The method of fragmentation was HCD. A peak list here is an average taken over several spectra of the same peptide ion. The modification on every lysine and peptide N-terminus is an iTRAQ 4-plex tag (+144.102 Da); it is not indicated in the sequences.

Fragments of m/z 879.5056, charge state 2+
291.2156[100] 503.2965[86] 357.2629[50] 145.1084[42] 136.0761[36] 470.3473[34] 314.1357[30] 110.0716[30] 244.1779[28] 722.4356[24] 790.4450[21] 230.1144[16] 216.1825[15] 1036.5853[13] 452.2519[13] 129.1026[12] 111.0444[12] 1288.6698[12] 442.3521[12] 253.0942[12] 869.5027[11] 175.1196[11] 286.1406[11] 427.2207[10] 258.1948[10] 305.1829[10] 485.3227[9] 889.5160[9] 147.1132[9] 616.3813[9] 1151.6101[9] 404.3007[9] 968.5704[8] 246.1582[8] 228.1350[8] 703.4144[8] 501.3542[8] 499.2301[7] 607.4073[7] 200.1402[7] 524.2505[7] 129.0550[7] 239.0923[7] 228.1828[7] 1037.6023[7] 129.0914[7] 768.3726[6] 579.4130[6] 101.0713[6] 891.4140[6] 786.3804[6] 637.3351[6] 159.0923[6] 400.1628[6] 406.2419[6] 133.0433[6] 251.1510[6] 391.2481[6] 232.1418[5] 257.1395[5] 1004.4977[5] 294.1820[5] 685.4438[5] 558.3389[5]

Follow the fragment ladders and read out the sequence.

With m/z 879.5056 and charge 2+, the precursor has a neutral mass of 1756.997 Da.

With water plus a proton (19.018) as the starting point, the y ladder from the C-terminus reads:
y1 291.2156: +272.1978 = K(+144.10)
y2 406.2419: +115.0263 = D
y3 503.2965: +97.0546 = P
y4 616.3813: +113.0848 = L/I
y5 703.4144: +87.0331 = S
y6 790.4450: +87.0306 = S
y7 889.5160: +99.0710 = V
y8 1036.5853: +147.0693 = F
y9 1151.6101: +115.0248 = D
y10 1288.6698: +137.0597 = H
From the final y ion to the full peptide (MH+): 469.33 = a gap (residues unknown)

b ladder (N-terminus first), start = proton (1.007):
b1 244.1779: +243.1706 = V with the terminal +144.10
b2 357.2629: +113.0850 = L/I
b3 470.3473: +113.0844 = L/I
b4 607.4073: +137.0600 = H
b5 722.4356: +115.0283 = D
b6 869.5027: +147.0671 = F
b7 968.5704: +99.0677 = V

We match the spectrum to VLIHDFVSSLPDK, calculated mass 1756.997 Da. The mass differences alone cannot distinguish L from I.

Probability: 99%
Ion assignments:
immonium H 110.0716
intact tag 145.1084
a1 216.1825
b1 244.1779
IH internal 251.1510
HD internal 253.0942
y1 291.2156
b2 357.2629
HDF internal 400.1628
y2 406.2419
a3 442.3521
b3 470.3473
HDFV internal 499.2301
y3 503.2965
a4 579.4130
b4 607.4073
y4 616.3813
y5 703.4144
b5 722.4356
y6 790.4450
b6 869.5027
y7 889.5160
b7 968.5704
y8 1036.5853
b8-H2O 1037.6023
y9 1151.6101
y10 1288.6698